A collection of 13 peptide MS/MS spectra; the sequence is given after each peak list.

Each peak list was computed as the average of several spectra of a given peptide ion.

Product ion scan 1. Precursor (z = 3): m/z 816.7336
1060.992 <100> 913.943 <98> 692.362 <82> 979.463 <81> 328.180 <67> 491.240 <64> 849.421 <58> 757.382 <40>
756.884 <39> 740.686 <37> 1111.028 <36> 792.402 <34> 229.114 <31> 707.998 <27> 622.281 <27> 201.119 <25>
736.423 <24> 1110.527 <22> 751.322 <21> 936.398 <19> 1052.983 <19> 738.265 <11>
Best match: DIVYMENAEPINGEHPEILHK, 0.90
Molecular formula: C108H166N28O35S
Assigned peaks:
a2 201.119
b2 229.114
b3 328.180
b4 491.240
b5 622.281
y12²⁺ 692.362
y6 736.423
y19³⁺ 740.686
b6 751.322
y13²⁺ 756.884
y13²⁺+i 757.382
y14²⁺ 792.402
y15²⁺ 849.421
y16²⁺ 913.943
b8 936.398
y17²⁺ 979.463
y18²⁺ 1060.992
y19²⁺ 1110.527
y19²⁺+i 1111.028

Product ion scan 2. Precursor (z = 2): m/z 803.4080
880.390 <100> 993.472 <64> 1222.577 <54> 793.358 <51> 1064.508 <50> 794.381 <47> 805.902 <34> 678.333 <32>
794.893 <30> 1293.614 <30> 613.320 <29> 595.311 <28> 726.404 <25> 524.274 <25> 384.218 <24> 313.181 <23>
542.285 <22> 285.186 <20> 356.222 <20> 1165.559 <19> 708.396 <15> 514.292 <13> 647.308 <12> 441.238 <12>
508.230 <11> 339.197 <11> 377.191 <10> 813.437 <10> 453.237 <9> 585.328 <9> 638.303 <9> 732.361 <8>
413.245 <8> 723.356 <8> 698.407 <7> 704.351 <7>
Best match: AAGLAGTALSN(+0.98)GLMAMR, 0.99
Molecular formula: C66H116N20O22S2
Assigned peaks:
a4 285.186
b4 313.181
a5 356.222
y3 377.191
b5 384.218
a6 413.245
b6 441.238
y4 508.230
a7 514.292
b7-H2O 524.274
b7 542.285
a8 585.328
b8-H2O 595.311
b8 613.320
y13-H2O²⁺ 638.303
y13²⁺ 647.308
y6 678.333
a9 698.407
b9-H2O 708.396
y15-H2O²⁺ 723.356
b9 726.404
y15²⁺ 732.361
y7 793.358
b10 813.437
y8 880.390
y9 993.472
y10 1064.508
y11 1165.559
y12 1222.577
y13 1293.614

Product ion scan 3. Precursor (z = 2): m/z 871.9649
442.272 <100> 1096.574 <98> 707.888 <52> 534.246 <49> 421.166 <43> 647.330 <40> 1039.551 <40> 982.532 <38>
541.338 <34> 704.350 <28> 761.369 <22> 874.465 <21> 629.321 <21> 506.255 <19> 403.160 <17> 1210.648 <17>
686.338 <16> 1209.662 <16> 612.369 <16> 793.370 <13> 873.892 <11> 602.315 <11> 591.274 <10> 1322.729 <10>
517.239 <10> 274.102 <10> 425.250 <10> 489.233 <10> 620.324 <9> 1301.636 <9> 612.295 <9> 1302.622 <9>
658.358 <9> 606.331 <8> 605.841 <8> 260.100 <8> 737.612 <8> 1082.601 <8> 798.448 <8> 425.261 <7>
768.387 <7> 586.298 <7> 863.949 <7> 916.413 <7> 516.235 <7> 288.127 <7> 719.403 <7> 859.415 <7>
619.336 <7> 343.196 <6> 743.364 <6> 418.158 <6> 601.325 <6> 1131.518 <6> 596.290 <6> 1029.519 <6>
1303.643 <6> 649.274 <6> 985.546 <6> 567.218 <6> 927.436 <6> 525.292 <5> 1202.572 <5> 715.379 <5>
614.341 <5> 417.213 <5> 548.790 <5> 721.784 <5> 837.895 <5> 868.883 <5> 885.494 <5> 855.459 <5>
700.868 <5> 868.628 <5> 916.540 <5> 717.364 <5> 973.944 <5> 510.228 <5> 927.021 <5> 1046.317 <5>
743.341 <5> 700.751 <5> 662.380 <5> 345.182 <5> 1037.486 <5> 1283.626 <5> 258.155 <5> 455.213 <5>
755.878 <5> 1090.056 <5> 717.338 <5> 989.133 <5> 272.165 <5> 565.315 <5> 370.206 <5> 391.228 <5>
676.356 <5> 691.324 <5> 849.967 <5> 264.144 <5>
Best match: DGTFLLGGPSWAVPLGR, 0.99
Molecular formula: C81H123N21O22
Assigned peaks:
b3 274.102
b4-H2O 403.160
b4 421.166
y4-NH3 425.250
y4 442.272
a5 506.255
b5-H2O 516.235
b5 534.246
y5 541.338
y11²⁺ 548.790
y6 612.369
a6 619.336
b6-H2O 629.321
b6 647.330
a7 676.356
b7-H2O 686.338
b7 704.350
b8-H2O 743.364
b8 761.369
y7 798.448
y8 885.494
b10-H2O 927.436
y9 982.532
y10 1039.551
y11 1096.574
b11 1131.518
b12 1202.572
y12 1209.662
y12+i 1210.648
b13-H2O 1283.626
b13 1301.636
b13+i 1302.622
b13+2i 1303.643
y13 1322.729

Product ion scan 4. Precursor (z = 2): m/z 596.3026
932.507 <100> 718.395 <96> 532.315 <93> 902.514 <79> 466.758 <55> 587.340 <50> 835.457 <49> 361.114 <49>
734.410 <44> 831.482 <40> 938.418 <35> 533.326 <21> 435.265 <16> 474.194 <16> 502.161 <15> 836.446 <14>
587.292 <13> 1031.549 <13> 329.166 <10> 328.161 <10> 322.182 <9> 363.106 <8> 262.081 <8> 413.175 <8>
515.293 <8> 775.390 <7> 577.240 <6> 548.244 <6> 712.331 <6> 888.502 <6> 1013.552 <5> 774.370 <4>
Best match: C(+57.02)EALWPIFR, 0.99
Molecular formula: C56H82N14O13S
Assigned peaks:
a2 262.081
y2 322.182
b3 361.114
y3 435.265
b4 474.194
y4-NH3 515.293
y4 532.315
y4+i 533.326
precursor-H2O²⁺ 587.292
y5 718.395
y6 831.482
y7 902.514
y8-H2O 1013.552
y8 1031.549

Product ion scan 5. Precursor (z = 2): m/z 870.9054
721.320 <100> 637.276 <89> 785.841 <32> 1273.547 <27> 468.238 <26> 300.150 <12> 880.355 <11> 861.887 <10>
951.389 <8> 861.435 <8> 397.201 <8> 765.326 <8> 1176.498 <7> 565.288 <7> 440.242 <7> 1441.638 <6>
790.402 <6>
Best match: AVEPAPPQAN(+0.98)GSGSGSGEK, 0.90
Molecular formula: C71H113N21O30
Assigned peaks:
b3 300.150
b4 397.201
a5 440.242
b5 468.238
b6 565.288
y14²⁺ 637.276
y16²⁺ 721.320
y9 765.326
y17²⁺ 785.841
b8 790.402
b9 861.435
precursor-H2O²⁺ 861.887
y10 880.355
y11 951.389
y13 1176.498
y14 1273.547
y16 1441.638

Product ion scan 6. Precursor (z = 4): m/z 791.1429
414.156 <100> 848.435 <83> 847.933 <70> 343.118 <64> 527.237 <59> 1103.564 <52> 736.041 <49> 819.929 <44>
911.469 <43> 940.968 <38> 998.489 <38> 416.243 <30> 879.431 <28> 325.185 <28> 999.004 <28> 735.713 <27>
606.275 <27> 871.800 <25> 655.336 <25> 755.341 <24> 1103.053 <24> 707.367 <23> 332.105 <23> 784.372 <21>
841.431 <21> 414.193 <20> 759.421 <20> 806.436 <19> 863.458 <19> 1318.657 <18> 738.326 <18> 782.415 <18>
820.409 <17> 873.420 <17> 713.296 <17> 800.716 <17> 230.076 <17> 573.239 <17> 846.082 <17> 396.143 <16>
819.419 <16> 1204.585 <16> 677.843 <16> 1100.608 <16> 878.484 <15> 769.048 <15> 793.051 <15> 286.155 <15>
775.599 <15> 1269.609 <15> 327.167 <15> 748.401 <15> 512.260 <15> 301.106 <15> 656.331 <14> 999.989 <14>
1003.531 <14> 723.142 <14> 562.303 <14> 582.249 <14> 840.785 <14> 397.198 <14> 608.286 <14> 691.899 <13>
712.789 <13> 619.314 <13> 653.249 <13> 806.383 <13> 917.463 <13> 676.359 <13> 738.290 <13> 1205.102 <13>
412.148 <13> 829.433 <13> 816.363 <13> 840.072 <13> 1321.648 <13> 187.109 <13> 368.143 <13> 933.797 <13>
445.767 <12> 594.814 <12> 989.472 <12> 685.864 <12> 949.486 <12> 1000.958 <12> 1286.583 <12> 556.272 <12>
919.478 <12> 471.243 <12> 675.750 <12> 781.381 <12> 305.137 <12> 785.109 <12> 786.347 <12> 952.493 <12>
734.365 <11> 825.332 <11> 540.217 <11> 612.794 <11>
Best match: (+42.01)-AGN(+0.98)GAIVESDPLNWGAAAAELAGSHLDEVKR, 0.90
Molecular formula: C136H213N39O48; From protein: Phenylalanine/tyrosine ammonia-lyase (PAL1, Q8VXG7)
Assigned peaks:
int. GN(+0.98)G 230.076
int. GN(+0.98)GA 301.106
int. PLN 325.185
int. ESD 332.105
b4 343.118
b5-H2O 396.143
b5 414.156
y9-NH3²⁺ 512.260
b6 527.237
b7-H2O 608.286
y21³⁺ 735.713
y21³⁺+i 736.041
b8-NH3 738.326
b8 755.341
y6 759.421
y16²⁺ 819.419
y24³⁺ 846.082
y17²⁺ 847.933
y17²⁺+i 848.435
y18²⁺ 940.968
y19-NH3²⁺ 989.472
y21²⁺ 1103.053
y21²⁺+i 1103.564

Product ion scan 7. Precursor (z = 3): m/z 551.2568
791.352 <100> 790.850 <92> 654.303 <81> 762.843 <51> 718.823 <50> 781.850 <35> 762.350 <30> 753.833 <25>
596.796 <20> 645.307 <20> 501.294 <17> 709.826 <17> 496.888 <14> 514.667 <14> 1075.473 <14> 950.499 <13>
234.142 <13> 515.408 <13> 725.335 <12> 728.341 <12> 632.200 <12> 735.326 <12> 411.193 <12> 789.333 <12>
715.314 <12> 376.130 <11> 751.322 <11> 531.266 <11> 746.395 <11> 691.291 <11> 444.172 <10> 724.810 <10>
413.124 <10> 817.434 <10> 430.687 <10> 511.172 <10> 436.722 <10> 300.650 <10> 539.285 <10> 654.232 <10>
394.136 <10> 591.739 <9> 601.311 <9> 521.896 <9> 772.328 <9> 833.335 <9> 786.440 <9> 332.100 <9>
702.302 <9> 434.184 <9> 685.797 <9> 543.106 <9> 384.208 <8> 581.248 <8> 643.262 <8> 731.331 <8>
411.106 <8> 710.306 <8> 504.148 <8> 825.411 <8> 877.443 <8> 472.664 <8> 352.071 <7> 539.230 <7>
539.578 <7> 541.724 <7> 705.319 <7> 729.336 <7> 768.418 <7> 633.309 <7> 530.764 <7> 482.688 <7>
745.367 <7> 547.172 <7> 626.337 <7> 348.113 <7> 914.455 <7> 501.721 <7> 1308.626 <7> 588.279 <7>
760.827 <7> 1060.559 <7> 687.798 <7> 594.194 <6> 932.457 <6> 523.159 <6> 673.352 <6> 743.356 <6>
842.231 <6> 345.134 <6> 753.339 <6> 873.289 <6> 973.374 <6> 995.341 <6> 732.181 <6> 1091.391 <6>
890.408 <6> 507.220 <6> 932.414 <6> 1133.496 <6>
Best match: AGSEDDQYERPAVSK, 0.99
Molecular formula: C68H106N20O28
Assigned peaks:
y2 234.142
int. SED 332.100
b4 345.134
y5 501.294
y9-NH3²⁺ 530.764
y9²⁺ 539.285
y10-NH3²⁺ 588.279
y10²⁺ 596.796
y11-H2O²⁺ 645.307
y11²⁺ 654.303
y12-NH3²⁺ 710.306
y12²⁺ 718.823
b14²⁺ 753.339
y13-NH3²⁺ 753.833
y13²⁺ 762.350
y13²⁺+i 762.843
y7-H2O 768.418
y14-H2O²⁺ 781.850
y7 786.440
y14²⁺ 790.850
y14²⁺+i 791.352
y8-NH3 932.457
b9 995.341
y9-NH3 1060.559

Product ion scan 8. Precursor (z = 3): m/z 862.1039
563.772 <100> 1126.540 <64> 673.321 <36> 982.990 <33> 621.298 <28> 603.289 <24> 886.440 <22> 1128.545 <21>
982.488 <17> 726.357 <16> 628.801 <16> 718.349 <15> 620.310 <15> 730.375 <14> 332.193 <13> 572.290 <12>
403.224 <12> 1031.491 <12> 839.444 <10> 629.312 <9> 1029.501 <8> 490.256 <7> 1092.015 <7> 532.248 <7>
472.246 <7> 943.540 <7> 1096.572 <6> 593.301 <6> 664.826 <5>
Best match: AFLASMPPAVASMALPPVDMSDLPR, 0.90
Molecular formula: C115H186N28O33S3
Assigned peaks:
b3 332.193
b4 403.224
b5-H2O 472.246
b5 490.256
y10²⁺ 563.772
a6 593.301
b6-H2O 603.289
y11²⁺ 620.310
b6 621.298
b7 718.349
b9 886.440
y19²⁺ 982.488
y19²⁺+i 982.990
y9 1029.501
y10 1126.540

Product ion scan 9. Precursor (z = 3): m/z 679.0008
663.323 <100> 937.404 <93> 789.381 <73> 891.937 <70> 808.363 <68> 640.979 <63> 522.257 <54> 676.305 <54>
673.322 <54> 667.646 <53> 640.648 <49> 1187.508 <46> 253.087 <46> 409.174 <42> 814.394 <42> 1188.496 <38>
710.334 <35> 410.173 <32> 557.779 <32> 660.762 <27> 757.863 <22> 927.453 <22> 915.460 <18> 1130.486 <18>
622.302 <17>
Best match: DHGVISTPDVSYHHITEK, 0.90
Molecular formula: C89H135N25O30
Assigned peaks:
b2 253.087
b4 409.174
b5 522.257
y17³⁺ 640.648
y17³⁺+i 640.979
y11²⁺ 663.323
precursor-NH3³⁺ 673.322
b7 710.334
b8-H2O 789.381
y16²⁺ 891.937
y7 927.453

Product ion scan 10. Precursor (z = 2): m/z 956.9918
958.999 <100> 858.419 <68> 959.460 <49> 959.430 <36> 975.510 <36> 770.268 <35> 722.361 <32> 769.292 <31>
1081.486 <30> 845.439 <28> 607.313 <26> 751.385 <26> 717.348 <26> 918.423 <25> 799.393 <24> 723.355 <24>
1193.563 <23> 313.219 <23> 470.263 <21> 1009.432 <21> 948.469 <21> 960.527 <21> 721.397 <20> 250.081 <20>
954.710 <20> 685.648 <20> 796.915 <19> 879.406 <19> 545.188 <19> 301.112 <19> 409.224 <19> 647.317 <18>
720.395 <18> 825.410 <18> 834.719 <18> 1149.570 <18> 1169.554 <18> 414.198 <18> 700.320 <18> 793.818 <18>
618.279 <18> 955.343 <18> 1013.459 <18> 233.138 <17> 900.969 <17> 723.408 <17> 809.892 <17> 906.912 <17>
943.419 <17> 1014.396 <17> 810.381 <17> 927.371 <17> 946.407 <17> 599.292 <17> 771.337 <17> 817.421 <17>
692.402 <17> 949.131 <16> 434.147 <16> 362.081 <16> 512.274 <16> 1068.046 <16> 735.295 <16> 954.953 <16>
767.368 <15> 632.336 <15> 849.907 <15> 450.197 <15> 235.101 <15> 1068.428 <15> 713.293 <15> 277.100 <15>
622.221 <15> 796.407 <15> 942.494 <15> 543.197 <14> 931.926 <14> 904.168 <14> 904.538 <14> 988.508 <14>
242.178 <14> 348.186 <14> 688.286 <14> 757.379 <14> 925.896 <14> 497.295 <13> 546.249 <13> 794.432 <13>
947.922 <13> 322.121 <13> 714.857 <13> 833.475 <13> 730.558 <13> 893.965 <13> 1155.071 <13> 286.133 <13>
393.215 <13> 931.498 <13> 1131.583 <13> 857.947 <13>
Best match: DVALAHILAYEVPSSN(+0.98)GR, 0.90
Molecular formula: C84H133N23O28
Assigned peaks:
b3 286.133
b5 470.263
b6 607.313
y6 618.279
a7 692.402
y7-NH3 700.320
y7 717.348
b7 720.395
y13²⁺ 722.361
b8 833.475
b9 904.538
precursor-NH3²⁺ 948.469
y9 1009.432
y11 1193.563

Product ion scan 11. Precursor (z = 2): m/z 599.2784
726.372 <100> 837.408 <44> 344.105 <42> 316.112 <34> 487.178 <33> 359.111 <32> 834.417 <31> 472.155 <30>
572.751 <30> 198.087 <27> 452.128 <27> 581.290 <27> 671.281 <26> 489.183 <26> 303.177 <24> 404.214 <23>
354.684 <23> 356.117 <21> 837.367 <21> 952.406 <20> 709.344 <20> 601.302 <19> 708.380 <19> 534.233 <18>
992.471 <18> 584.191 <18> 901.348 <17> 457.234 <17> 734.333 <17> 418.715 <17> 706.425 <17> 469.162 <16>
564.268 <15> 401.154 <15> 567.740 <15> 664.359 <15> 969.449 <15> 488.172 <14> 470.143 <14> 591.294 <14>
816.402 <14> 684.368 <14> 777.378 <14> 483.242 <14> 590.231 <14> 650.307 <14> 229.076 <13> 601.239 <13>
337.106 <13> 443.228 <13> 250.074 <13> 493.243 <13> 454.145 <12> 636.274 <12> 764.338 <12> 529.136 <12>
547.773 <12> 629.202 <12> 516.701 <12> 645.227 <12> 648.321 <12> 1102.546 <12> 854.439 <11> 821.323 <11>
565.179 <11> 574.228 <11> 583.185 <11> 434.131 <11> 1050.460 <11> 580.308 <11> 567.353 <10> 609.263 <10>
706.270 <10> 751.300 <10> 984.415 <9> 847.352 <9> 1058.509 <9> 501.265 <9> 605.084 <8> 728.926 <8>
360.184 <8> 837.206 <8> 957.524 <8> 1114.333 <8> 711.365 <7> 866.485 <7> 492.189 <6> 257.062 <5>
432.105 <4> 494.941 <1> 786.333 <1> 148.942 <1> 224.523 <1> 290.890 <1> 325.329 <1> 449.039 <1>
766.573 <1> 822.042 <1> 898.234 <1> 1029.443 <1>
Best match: (+42.01)-ADDQQPPTQR, 0.99
Molecular formula: C48H76N16O20
Assigned peaks:
b2 229.076
b3 344.105
y6-H2O²⁺ 354.684
int. DDQ 359.111
y3 404.214
y7-H2O²⁺ 418.715
b4-H2O 454.145
b4 472.155
y4 501.265
y9-NH3²⁺ 534.233
y5-H2O 580.308
y5-NH3 581.290
b5-NH3 583.185
y6-NH3 709.344
y6 726.372
y7-NH3 837.408
y8 969.449

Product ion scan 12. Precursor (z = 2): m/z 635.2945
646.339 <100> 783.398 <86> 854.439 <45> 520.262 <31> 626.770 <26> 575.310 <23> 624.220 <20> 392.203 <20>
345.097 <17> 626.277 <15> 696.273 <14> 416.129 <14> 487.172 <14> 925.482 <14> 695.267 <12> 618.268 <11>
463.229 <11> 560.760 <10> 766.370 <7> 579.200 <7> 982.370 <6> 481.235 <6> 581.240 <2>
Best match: DN(+0.98)NAAHASEALR, 0.90 or DNN(+0.98)AAHASEALR, 0.10
The site of the modification is ambiguous.
Molecular formula: C50H80N18O21; From protein: Large ribosomal subunit protein uL16 (RPL10, P45633)
Assigned peaks under the best match:
b3 345.097
y7²⁺ 392.203
b4 416.129
y9²⁺ 463.229
b5 487.172
y10²⁺ 520.262
y5 575.310
b6 624.220
precursor-H2O²⁺ 626.277
precursor-NH3²⁺ 626.770
y6 646.339
b7 695.267
y7-NH3 766.370
y7 783.398
y8 854.439
y9 925.482
b10 982.370

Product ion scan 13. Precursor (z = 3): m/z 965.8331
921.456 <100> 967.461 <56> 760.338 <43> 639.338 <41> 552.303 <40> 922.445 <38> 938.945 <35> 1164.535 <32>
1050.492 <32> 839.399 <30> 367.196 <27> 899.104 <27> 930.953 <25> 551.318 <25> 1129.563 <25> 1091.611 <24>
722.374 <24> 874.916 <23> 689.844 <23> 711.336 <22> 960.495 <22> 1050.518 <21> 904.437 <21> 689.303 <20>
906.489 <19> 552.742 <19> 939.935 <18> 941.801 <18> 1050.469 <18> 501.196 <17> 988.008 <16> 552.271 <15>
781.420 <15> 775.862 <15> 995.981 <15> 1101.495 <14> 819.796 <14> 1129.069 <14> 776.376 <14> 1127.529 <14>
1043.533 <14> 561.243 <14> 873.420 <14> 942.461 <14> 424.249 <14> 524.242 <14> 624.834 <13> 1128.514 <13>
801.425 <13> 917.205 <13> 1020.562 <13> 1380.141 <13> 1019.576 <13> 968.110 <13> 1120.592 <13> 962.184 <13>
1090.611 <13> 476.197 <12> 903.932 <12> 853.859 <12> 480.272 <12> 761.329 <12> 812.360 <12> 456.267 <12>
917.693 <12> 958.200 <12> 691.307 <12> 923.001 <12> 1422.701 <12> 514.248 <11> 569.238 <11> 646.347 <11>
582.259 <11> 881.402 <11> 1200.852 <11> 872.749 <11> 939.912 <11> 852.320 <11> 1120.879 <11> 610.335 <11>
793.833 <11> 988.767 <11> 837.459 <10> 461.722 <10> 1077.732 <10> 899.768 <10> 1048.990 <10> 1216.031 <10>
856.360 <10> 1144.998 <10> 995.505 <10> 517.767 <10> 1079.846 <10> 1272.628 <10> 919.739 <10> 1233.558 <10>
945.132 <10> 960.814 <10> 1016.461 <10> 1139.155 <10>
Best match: AIPAAQSPVAIAGAQQSGLDQPDASALGYK, 0.90
Molecular formula: C126H203N35O43
Assigned peaks:
y3 367.196
b5 424.249
y4 480.272
y5 551.318
int. PAAQSP 552.271
b6 552.303
b7 639.338
y14²⁺ 711.336
y16²⁺ 839.399
y17²⁺ 874.916
y9-NH3 904.437
b10 906.489
y9 921.456
y9+i 922.445
y19²⁺ 938.945
b11 1019.576
b12 1090.611
y23²⁺ 1129.069
y23²⁺+i 1129.563
y11 1164.535

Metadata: Sample from Zea mays. Fragmentation = CID.